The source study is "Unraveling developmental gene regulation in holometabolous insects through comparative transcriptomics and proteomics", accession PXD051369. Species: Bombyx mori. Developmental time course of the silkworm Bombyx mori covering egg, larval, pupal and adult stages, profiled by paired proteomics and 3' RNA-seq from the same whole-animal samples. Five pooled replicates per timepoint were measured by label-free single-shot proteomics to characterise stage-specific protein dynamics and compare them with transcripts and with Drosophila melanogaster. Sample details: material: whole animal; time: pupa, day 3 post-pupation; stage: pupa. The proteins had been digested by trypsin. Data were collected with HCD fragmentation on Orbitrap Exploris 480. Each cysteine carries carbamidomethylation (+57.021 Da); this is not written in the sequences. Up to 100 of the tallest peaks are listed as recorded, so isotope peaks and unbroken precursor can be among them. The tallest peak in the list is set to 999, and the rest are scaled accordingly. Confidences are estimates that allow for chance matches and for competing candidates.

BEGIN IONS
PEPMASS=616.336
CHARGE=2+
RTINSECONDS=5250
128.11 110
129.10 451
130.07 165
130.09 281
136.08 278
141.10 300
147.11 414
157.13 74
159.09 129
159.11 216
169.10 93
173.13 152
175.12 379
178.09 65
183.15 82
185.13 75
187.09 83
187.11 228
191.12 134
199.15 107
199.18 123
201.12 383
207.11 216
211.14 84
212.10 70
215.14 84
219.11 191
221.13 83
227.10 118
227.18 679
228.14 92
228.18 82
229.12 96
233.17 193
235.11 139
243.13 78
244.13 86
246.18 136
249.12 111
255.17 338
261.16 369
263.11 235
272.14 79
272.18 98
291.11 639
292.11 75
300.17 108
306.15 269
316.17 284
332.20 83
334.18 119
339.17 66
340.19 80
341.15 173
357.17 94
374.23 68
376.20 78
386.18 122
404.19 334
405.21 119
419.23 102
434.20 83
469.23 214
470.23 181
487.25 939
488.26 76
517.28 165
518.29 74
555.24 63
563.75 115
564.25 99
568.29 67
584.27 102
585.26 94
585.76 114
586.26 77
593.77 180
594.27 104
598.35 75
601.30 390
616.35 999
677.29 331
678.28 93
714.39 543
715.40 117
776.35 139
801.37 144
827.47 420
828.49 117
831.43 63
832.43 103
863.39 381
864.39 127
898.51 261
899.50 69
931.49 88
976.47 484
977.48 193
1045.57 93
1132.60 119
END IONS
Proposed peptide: VSFALLNPENK
Match confidence: 99%
Modifications: none
Theoretical neutral mass: 1230.6608 Da
Bonds covered: 9 of 10
Protein match: RRM domain-containing protein (A0A8R2R432)
Location: 86-96
Order taken from the database: P8-E9
Explained peaks:
129.10: y1-H2O
130.09: y1-NH3
147.11: y1
159.11: a2
169.10: b2-H2O
187.11: b2
244.13: y2-NH3
261.16: y2
306.15: internal-SFA
316.17: b3-H2O
332.20: internal-FAL
334.18: b3
341.15: internal-NPE
405.21: b4
419.23: internal-SFAL
469.23: y4-H2O
470.23: y4-NH3
487.25: y4
488.26: y4 M+1
518.29: b5
584.27: y5-NH3
601.30: y5
714.39: y6
715.40: y6 M+1
827.47: y7
898.51: y8
1045.57: y9
1132.60: y10